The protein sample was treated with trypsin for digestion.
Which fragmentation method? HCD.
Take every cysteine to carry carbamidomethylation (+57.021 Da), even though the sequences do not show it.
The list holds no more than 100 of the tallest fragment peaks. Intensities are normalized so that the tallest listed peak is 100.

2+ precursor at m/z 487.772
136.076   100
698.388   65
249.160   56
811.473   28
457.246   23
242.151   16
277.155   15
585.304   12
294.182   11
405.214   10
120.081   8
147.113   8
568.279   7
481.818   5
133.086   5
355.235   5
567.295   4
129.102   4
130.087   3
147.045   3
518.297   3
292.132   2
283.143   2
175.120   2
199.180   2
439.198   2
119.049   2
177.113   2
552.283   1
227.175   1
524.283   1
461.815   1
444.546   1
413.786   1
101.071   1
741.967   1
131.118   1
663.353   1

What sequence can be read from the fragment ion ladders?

Given a precursor m/z of 487.772 and a charge of 2+, the neutral mass equals 973.529 Da.

y series from the C-terminal end, starting value H2O + H+ (19.018):
y1 147.113: +128.095 = K
y2 294.182: +147.069 = F
y3 457.246: +163.064 = Y
y4 585.304: +128.058 = Q
y5 698.388: +113.084 = L/I
y6 811.473: +113.085 = L/I
MH+ exceeds the last y ion by 163.06, corresponding to Y

b fragments, read from the N-terminus, starting with one proton (1.007):
b2 277.155: +276.148 = possibly L/I + Y (order not shown)
b4 518.297: +241.142 = possibly L/I + Q (order not shown)
Subtracting water and the last b ion from MH+: 438.23 = an unassigned stretch

The matching peptide is YLLQYFK; 973.527 Da is its calculated mass. The ladders do not distinguish L from I.

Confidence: 99%
Fragment annotation: 101.07 [imm(Q)], 120.08 [imm(F)], 129.10 [y1-H2O], 130.09 [y1-NH3], 136.08 [imm(Y)], 147.11 [y1], 199.18 [LL-CO internal], 227.18 [LL internal], 242.15 [LQ internal], 249.16 [a2], 277.16 [b2], 292.13 [QY internal], 294.18 [y2], 355.24 [LLQ internal], 405.21 [LQY internal], 439.20 [QYF internal], 457.25 [y3], 518.30 [b4], 552.28 [LQYF internal], 567.30 [y4-H2O], 568.28 [y4-NH3], 585.30 [y4], 663.35 [b5-H2O], 698.39 [y5], 811.47 [y6]